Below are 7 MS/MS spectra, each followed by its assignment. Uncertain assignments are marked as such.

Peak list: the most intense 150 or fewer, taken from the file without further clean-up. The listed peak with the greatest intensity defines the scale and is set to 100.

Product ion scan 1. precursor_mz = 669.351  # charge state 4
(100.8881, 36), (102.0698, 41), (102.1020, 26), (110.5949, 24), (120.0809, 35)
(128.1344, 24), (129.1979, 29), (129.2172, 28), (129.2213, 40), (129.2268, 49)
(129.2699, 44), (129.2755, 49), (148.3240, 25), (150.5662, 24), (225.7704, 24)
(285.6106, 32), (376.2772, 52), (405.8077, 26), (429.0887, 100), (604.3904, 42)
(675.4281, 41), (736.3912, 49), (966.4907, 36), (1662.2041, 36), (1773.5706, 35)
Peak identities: 120.08 Imm-F, 128.13 tag reporter, 376.28 y1, 604.39 y3, 675.43 y4, 736.39 b5
First choice: [TMT6plex]-NYASATLSEFLSEEVEAEVK[TMT6plex]
ID confidence: low, 60%
Other contenders: anything else, low, 40%
Observed mass: 2673.375 Da

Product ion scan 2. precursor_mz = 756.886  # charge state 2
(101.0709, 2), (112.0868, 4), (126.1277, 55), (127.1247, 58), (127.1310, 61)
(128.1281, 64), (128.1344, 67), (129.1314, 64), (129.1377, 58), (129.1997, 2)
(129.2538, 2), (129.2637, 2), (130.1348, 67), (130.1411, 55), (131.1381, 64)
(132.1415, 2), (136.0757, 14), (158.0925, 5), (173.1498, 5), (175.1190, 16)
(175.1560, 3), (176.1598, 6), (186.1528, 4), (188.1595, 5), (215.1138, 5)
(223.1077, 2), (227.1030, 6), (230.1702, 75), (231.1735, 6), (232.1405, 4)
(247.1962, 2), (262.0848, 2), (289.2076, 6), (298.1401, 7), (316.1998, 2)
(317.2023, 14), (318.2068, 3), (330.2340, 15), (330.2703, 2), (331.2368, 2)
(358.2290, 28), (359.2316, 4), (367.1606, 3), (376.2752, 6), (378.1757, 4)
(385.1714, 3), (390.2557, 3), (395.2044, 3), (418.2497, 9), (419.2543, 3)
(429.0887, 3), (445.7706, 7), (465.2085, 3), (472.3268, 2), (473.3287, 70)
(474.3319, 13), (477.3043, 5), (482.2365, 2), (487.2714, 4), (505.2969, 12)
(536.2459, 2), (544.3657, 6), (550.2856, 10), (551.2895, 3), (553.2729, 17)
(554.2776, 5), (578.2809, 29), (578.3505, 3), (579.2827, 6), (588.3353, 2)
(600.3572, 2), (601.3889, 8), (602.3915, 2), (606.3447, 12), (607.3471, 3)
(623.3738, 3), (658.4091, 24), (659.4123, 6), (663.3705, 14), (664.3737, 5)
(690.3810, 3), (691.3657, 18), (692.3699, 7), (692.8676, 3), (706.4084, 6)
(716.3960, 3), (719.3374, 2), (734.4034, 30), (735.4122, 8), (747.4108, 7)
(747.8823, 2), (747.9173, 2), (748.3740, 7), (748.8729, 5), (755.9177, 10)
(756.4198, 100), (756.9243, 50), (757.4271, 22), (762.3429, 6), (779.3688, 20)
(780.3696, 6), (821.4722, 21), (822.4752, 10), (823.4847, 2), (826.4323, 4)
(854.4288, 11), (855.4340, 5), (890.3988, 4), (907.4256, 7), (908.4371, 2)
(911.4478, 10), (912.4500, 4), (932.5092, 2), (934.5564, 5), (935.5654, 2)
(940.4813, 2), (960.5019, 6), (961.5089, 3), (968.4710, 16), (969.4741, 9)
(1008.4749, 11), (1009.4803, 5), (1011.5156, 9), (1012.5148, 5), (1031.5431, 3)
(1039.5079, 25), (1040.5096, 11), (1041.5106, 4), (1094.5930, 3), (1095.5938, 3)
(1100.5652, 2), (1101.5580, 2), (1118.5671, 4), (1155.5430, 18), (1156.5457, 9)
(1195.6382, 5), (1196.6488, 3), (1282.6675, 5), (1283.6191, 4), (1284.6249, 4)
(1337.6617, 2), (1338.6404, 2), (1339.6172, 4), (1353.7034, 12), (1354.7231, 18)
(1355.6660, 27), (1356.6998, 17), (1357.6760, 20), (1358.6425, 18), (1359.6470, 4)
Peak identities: 101.07 Imm-Q, 112.09 Imm-R-NH3, 126.13 tag reporter, 127.12 tag reporter, 127.13 tag reporter, 128.13 tag reporter, 128.13 tag reporter, 129.13 tag reporter, 129.14 tag reporter, 130.13 tag reporter, 130.14 tag reporter, 131.14 tag reporter, 132.14 tag reporter iso1, 136.08 Imm-Y, 158.09 y1-NH3, 175.12 y1, 215.11 y2-NH3, 230.17 whole tag, 231.17 whole tag iso1, 232.14 y2, 298.14 PEA internal, 330.23 a1, 331.24 a1 iso1, 358.23 b1, 359.23 b1 iso1, 378.18 y3-NH3, 385.17 PEAS internal, 395.20 y3, 465.21 y4-NH3, 477.30 a2, 482.24 y4, 505.30 b2, 536.25 y5-NH3, 553.27 y5, 554.28 y5 iso1, 578.28 y10^2+, 578.35 a3, 588.34 b3-H2O, 606.34 b3, 607.35 b3 iso1, 706.41 a4, 716.40 b4-H2O, 734.40 b4, 735.41 b4 iso1, 747.88 p-H2O^2+, 748.37 p-NH3^2+, 748.87 p-NH3^2+ iso1, 762.34 y7-NH3, 779.37 y7, 780.37 y7 iso1, 890.40 y8-NH3, 907.43 y8, 908.44 y8 iso1, 932.51 a6, 960.50 b6, 961.51 b6 iso1, 1008.47 y9, 1009.48 y9 iso1, 1031.54 b7, 1100.57 b8-H2O, 1118.57 b8, 1155.54 y10, 1156.55 y10 iso1
First choice: [TMT6plex]-QFTQPEASYGR
ID confidence: high, 99%
Other contenders: -
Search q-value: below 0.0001; Observed mass: 1511.757 Da

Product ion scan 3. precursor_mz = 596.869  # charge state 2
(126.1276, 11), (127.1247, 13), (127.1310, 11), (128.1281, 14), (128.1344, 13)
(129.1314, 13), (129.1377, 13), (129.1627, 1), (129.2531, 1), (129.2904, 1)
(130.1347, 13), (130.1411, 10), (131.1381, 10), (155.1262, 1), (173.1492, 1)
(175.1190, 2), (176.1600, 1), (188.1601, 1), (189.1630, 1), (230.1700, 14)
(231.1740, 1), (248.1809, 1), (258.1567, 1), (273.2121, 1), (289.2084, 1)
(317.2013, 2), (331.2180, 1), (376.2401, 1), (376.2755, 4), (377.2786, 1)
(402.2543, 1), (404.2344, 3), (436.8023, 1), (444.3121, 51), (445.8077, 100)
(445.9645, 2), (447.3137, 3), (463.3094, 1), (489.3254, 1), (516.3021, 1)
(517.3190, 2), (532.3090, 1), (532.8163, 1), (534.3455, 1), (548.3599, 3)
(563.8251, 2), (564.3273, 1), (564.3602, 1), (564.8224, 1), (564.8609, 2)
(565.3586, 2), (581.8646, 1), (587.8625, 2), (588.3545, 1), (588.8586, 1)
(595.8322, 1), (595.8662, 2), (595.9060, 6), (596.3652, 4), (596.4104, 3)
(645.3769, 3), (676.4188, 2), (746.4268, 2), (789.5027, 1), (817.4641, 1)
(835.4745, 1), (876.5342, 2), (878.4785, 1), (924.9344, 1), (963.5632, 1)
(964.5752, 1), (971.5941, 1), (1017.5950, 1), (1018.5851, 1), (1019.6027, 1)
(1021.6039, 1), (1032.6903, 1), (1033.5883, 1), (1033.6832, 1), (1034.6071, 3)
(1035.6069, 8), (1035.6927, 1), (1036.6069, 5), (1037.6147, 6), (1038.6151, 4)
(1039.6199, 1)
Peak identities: 126.13 tag reporter, 127.12 tag reporter, 127.13 tag reporter, 128.13 tag reporter, 128.13 tag reporter, 129.13 tag reporter, 129.14 tag reporter, 130.13 tag reporter, 130.14 tag reporter, 131.14 tag reporter, 230.17 whole tag, 231.17 whole tag iso1, 289.21 a1, 317.20 b1, 376.24 a2, 376.28 y1, 377.28 y1 iso1, 404.23 b2, 447.31 y2, 489.33 a3, 517.32 b3, 548.36 y3, 587.86 p-H2O^2+, 588.35 p-NH3^2+, 588.86 p-NH3^2+ iso1, 645.38 b4, 676.42 y4, 746.43 b5, 789.50 y5, 817.46 b6, 876.53 y6
First choice: [TMT6plex]-SSLQTAK[TMT6plex]
ID confidence: fairly high, 90%
Other contenders: -
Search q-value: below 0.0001; Observed mass: 1191.723 Da

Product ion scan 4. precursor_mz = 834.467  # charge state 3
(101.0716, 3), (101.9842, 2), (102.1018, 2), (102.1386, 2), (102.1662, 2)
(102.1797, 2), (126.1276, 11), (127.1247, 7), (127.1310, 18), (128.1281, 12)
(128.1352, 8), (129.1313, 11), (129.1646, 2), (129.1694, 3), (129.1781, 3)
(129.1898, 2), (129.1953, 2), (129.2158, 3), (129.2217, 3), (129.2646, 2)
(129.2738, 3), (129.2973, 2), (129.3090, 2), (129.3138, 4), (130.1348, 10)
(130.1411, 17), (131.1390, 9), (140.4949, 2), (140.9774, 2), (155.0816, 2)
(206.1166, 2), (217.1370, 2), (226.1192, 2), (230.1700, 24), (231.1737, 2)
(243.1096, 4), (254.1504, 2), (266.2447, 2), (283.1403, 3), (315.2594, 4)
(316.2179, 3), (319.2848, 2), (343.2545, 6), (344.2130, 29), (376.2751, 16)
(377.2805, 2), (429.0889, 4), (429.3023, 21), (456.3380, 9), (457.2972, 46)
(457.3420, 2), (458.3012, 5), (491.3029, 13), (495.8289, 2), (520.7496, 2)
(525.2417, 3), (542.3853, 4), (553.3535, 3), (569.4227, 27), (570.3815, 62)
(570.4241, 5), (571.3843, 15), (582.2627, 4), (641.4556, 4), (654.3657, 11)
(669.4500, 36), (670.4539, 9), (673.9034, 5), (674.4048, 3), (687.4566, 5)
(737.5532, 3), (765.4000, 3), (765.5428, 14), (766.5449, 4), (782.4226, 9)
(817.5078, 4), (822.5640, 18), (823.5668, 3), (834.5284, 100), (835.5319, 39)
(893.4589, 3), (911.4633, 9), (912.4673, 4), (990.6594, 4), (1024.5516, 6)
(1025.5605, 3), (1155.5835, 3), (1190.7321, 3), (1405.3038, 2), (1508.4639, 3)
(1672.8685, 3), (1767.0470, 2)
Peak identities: 101.07 Imm-Q, 126.13 tag reporter, 127.12 tag reporter, 127.13 tag reporter, 128.13 tag reporter, 128.14 tag reporter, 129.13 tag reporter, 130.13 tag reporter, 130.14 tag reporter, 131.14 tag reporter, 226.12 GPA internal, 230.17 whole tag, 231.17 whole tag iso1, 254.15 PVG internal, 283.14 GPAG internal, 315.26 a1, 343.25 b1, 376.28 y1, 377.28 y1 iso1, 456.34 b2, 457.34 b2 iso1, 491.30 y2, 525.24 PAGGNQ internal, 569.42 b3, 570.42 b3 iso1, 654.37 y3, 737.55 a5, 765.40 y4-NH3, 765.54 b5, 766.54 b5 iso1, 782.42 y4, 822.56 b6, 823.57 b6 iso1, 893.46 y5-H2O, 911.46 y5, 912.47 y5 iso1, 990.66 b8, 1024.55 y6, 1025.56 y6 iso1, 1155.58 y7
First choice: [TMT6plex]-LILPVGPAGGNQMLEQYDK[TMT6plex]
ID confidence: high, 99%
Other contenders: -
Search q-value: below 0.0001; Observed mass: 2500.379 Da

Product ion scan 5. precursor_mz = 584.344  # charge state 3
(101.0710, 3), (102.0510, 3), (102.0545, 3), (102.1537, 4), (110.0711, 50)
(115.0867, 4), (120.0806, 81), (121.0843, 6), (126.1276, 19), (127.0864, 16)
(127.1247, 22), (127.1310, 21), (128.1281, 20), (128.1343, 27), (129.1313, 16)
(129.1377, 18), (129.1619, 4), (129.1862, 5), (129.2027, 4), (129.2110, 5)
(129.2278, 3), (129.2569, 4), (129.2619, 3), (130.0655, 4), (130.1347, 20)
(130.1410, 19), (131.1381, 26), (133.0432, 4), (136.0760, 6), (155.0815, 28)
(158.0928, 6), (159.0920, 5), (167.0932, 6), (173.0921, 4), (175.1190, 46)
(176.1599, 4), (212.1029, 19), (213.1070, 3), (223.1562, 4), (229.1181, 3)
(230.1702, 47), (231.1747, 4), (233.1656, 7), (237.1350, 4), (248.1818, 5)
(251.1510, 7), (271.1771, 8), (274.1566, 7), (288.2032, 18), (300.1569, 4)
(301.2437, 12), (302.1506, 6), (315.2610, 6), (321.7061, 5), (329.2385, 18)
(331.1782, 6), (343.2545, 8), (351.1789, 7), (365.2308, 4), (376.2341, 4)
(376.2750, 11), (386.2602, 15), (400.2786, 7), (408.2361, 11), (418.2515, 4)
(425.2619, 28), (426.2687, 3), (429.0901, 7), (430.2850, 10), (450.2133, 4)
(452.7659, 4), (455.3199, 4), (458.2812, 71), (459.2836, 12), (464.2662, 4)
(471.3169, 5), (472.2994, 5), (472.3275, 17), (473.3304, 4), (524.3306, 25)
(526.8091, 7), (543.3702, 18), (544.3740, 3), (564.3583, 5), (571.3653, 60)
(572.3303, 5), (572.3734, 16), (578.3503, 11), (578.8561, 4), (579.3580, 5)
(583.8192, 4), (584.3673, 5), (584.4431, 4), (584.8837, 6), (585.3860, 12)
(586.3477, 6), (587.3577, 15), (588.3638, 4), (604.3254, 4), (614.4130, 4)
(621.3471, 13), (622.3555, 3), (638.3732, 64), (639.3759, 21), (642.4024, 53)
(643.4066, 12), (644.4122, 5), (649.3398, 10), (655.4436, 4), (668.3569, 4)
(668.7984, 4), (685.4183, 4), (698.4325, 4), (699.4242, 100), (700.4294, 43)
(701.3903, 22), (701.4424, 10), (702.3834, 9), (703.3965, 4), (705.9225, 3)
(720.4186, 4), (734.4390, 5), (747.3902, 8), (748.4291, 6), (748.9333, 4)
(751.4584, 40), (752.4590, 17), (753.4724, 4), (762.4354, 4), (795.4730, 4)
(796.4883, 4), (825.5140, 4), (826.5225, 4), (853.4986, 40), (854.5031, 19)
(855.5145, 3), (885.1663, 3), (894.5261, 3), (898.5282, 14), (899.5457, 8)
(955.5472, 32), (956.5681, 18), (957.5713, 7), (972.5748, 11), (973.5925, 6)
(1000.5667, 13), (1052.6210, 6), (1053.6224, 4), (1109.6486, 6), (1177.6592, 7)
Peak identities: 102.05 Imm-E, 110.07 Imm-H, 120.08 Imm-F, 121.08 Imm-F iso1, 126.13 tag reporter, 127.09 GP-CO internal, 127.12 tag reporter, 127.13 tag reporter, 128.13 tag reporter, 128.13 tag reporter, 129.13 tag reporter, 129.14 tag reporter, 130.13 tag reporter, 130.14 tag reporter, 131.14 tag reporter, 155.08 GP internal, 158.09 y1-NH3, 175.12 y1, 212.10 GPG internal, 213.11 GPG internal iso1, 223.16 HL-CO internal, 230.17 whole tag, 231.17 whole tag iso1, 237.14 VH internal, 251.15 HL internal, 271.18 y2-NH3, 288.20 y2, 301.24 a1, 302.15 PGF internal, 329.24 b1, 351.18 NVH internal, 376.23 y6^2+, 408.24 y3-NH3, 425.26 y3, 426.27 y3 iso1, 430.29 a2, 458.28 b2, 459.28 b2 iso1, 524.33 y4, 526.81 y9^2+, 543.37 a3, 544.37 a3 iso1, 571.37 b3, 572.37 b3 iso1, 621.35 y5-NH3, 622.36 y5-NH3 iso1, 638.37 y5, 639.38 y5 iso1, 642.40 b4, 643.41 b4 iso1, 644.41 b4 iso2, 699.42 b5, 700.43 b5 iso1, 751.46 y6, 752.46 y6 iso1, 853.50 b7, 854.50 b7 iso1, 898.53 y7, 955.55 y8, 972.57 a8, 1000.57 b8
First choice: [TMT6plex]-VEIAGPGFINVHLR
ID confidence: high, 99%
Other contenders: -
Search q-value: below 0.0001; Observed mass: 1750.010 Da

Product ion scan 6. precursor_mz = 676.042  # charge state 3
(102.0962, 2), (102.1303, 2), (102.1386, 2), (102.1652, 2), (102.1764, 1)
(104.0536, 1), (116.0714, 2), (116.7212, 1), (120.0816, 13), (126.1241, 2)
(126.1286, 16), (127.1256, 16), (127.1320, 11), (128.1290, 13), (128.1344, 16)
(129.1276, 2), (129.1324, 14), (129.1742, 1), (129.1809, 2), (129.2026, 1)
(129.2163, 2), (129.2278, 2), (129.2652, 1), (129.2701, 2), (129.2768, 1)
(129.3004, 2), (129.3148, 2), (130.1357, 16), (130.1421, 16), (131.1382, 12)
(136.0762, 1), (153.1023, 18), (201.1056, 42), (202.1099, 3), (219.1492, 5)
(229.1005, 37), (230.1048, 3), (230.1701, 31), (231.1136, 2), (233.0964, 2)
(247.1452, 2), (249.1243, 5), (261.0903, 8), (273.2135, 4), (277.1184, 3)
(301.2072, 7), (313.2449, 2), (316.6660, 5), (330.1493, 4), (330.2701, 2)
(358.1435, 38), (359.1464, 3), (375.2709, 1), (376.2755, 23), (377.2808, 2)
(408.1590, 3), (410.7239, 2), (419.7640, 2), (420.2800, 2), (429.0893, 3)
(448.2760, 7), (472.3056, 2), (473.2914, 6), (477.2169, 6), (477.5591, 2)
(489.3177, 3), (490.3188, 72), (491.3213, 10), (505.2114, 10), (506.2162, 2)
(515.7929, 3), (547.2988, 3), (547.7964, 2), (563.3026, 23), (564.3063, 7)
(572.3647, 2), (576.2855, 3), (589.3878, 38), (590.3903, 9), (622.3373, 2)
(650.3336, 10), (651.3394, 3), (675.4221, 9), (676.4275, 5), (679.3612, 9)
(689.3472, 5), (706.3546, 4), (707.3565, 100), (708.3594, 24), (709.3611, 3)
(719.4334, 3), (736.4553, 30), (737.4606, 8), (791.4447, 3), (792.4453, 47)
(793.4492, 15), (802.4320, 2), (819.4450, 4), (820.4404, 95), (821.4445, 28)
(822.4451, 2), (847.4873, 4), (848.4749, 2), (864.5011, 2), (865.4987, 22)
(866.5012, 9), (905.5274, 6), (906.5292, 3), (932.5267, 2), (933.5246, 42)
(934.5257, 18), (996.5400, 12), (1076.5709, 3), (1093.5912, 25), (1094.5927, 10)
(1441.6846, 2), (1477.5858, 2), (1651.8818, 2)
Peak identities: 104.05 Imm-M, 120.08 Imm-F, 126.12 tag reporter, 126.13 tag reporter, 127.13 tag reporter, 127.13 tag reporter, 128.13 tag reporter, 128.13 tag reporter, 129.13 tag reporter, 129.13 tag reporter, 130.14 tag reporter, 130.14 tag reporter, 131.14 tag reporter, 201.11 PM-CO internal, 202.11 PM-CO internal iso1, 219.15 FV-CO internal, 229.10 PM internal, 230.10 PM internal iso1, 230.17 whole tag, 233.10 ME-CO internal, 247.15 FV internal, 249.12 EF-CO internal, 261.09 ME internal, 273.21 a1, 277.12 EF internal, 301.21 b1, 358.14 PME internal, 359.15 PME internal iso1, 376.28 y1, 377.28 y1 iso1, 408.16 MEF internal, 420.28 a2, 448.28 b2, 472.31 y2-H2O, 473.29 y2-NH3, 490.32 y2, 491.32 y2 iso1, 505.21 PMEF internal, 506.22 PMEF internal iso1, 547.30 y7^2+, 547.80 y7^2+ iso1, 563.30 b3, 564.31 b3 iso1, 572.36 y3-NH3, 589.39 y3, 590.39 y3 iso1, 622.34 a4, 650.33 b4, 651.34 b4 iso1, 679.36 a5, 689.35 b5-H2O, 707.36 b5, 708.36 b5 iso1, 709.36 b5 iso2, 719.43 y4-NH3, 736.46 y4, 737.46 y4 iso1, 792.45 a6, 793.45 a6 iso1, 802.43 b6-H2O, 820.44 b6, 821.44 b6 iso1, 822.45 b6 iso2, 847.49 y5-H2O, 848.47 y5-NH3, 865.50 y5, 866.50 y5 iso1, 905.53 a7, 906.53 a7 iso1, 933.52 b7, 934.53 b7 iso1, 996.54 y6, 1076.57 y7-NH3, 1093.59 y7, 1094.59 y7 iso1
First choice: [TMT6plex]-AFDSGIIPMEFVNK[TMT6plex]
ID confidence: high, 99%
Other contenders: -
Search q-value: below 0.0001; Observed mass: 2025.104 Da

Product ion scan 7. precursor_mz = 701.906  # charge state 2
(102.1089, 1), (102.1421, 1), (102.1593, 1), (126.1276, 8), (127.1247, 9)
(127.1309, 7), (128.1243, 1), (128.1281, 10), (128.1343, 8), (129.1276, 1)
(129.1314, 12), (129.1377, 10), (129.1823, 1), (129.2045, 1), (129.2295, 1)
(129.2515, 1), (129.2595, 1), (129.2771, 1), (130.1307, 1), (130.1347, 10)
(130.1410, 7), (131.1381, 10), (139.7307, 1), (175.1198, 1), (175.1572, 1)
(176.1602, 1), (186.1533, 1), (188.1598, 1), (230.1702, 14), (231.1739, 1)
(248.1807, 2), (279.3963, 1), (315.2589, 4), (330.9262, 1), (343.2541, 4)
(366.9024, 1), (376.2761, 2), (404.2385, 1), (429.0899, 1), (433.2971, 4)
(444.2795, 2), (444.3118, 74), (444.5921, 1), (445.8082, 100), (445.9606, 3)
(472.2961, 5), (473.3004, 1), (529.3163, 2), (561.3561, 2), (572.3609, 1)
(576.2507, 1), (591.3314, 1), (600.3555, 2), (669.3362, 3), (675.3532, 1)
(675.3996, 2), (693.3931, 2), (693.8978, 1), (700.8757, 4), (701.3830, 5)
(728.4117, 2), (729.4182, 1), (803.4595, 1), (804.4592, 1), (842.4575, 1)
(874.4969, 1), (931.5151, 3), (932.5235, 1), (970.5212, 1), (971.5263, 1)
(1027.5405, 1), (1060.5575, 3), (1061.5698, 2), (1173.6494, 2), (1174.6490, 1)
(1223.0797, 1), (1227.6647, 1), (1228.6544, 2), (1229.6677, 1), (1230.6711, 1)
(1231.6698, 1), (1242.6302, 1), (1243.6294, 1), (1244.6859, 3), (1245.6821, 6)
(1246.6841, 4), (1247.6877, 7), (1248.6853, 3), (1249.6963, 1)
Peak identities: 126.13 tag reporter, 127.12 tag reporter, 127.13 tag reporter, 128.12 tag reporter, 128.13 tag reporter, 128.13 tag reporter, 129.13 tag reporter, 129.13 tag reporter, 129.14 tag reporter, 130.13 tag reporter, 130.13 tag reporter, 130.14 tag reporter, 131.14 tag reporter, 230.17 whole tag, 231.17 whole tag iso1, 315.26 a1, 343.25 b1, 376.28 y1, 433.30 y2, 472.30 b2, 473.30 b2 iso1, 529.32 b3, 561.36 y3, 572.36 a4, 600.36 b4, 675.40 y4, 693.39 p-NH3^2+, 693.90 p-NH3^2+ iso1, 728.41 b5, 729.42 b5 iso1, 803.46 y5, 804.46 y5 iso1, 842.46 b6, 874.50 y6, 931.52 y7, 932.52 y7 iso1, 970.52 b7, 971.53 b7 iso1, 1027.54 b8, 1060.56 y8, 1061.57 y8 iso1
First choice: [TMT6plex]-IEGAQNQGK[TMT6plex]
ID confidence: high, 99%
Other contenders: -
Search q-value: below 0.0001; Observed mass: 1401.797 Da

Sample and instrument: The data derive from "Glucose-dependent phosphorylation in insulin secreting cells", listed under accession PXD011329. The origin of the sample is Rattus norvegicus. Protease: trypsin. Data acquired on LTQ Orbitrap Elite.